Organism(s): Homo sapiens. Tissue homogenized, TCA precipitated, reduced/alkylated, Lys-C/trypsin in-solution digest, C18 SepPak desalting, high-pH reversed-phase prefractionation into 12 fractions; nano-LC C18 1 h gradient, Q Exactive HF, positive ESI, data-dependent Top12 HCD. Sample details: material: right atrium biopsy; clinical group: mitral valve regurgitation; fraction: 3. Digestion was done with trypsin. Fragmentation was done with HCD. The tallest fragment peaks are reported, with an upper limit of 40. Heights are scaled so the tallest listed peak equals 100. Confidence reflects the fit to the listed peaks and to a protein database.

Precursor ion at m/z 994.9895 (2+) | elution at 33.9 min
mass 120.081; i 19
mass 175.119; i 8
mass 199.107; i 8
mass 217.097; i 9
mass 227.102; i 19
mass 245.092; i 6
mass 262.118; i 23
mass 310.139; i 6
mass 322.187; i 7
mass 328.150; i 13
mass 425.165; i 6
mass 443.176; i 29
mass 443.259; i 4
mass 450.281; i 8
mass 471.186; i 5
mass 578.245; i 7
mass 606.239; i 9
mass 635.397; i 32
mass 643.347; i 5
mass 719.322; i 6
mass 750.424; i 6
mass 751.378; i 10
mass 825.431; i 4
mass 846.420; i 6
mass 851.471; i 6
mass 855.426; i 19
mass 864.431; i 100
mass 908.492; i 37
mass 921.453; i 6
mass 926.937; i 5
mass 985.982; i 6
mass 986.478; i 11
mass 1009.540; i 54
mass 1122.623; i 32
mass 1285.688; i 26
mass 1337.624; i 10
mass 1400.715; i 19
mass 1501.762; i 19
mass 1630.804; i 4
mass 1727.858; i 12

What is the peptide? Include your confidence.
FNPETDYLTGTDGKKFR
Est. probability: 0.99

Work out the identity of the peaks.
y(1): 175.119
y(2): 322.187
y(3): 450.281
y(5): 635.397
y(6): 750.424
y(7): 851.471
y(8): 908.492
y(9): 1009.540
y(10): 1122.623
y(11): 1285.688
y(11)^2: 643.347
y(12): 1400.715
y(13): 1501.762
y(13)^2: 751.378
y(14): 1630.804
y(15): 1727.858
y(15)^2: 864.431
y(16)^2: 921.453
b(2): 262.118
y(15)-18^2: 855.426
b(2)-17: 245.092
b(4)-17: 471.186
parent-18^2: 985.982
parent-17^2: 986.478
internal PE-28: 199.107
internal PE: 227.102
internal PET-18: 310.139
internal PET: 328.150
internal PETD: 443.176
internal PETDY: 606.239
internal PETDYL: 719.322
immonium F: 120.081